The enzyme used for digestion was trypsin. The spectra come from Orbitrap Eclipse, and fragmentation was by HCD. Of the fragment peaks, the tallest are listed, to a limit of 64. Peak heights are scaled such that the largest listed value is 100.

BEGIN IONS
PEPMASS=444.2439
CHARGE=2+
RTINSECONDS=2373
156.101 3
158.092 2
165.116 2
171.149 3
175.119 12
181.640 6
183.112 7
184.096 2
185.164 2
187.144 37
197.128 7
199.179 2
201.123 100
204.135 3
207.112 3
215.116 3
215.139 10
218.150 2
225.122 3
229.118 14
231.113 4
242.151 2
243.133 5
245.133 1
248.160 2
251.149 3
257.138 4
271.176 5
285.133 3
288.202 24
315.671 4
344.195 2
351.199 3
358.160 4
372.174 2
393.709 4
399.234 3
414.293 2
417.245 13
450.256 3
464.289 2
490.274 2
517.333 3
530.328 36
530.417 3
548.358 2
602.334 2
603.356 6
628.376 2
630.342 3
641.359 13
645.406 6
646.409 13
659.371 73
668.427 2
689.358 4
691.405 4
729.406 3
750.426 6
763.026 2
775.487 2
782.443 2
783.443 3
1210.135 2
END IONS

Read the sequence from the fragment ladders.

Precursor neutral mass is 886.473 Da (m/z 444.2439, charge state 2+).

Reading from the C-terminal end, the y series starts at water plus a proton (19.018):
y1 175.119: +156.101 = R
y2 288.202: +113.083 = L/I
y3 417.245: +129.043 = E
y4 530.328: +113.083 = L/I
y5 659.371: +129.043 = E
Remaining mass between the last y ion and MH+: 228.11 = a gap (could be D + L/I, or E + V, or M + P, in either order)

b ions in order from the N-terminus, measured from a proton (1.007):
b2 229.118: +228.111 = a gap (could be D + L/I, or E + V, or M + P, in either order)
b3 358.160: +129.042 = E

So far the sequence reads {228.111}ELELR, with masses in place of the unread parts. Mass does not tell L from I, so L stands for either.

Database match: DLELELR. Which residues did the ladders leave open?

Gap 228.111 -> DL (228.111)
Peptide mass: 886.476 Da (calculated).

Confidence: 99%
Assigned peaks: 158.092 is y1-NH3 | 175.119 is y1 | 201.123 is a2 | 215.139 is internal LE-CO | 225.122 is internal LE-H2O | 229.118 is b2 | 243.133 is internal LE | 271.176 is y2-NH3 | 288.202 is y2 | 358.160 is b3 | 372.174 is internal ELE | 399.234 is y3-H2O | 417.245 is y3 | 530.328 is y4 | 641.359 is y5-H2O | 659.371 is y5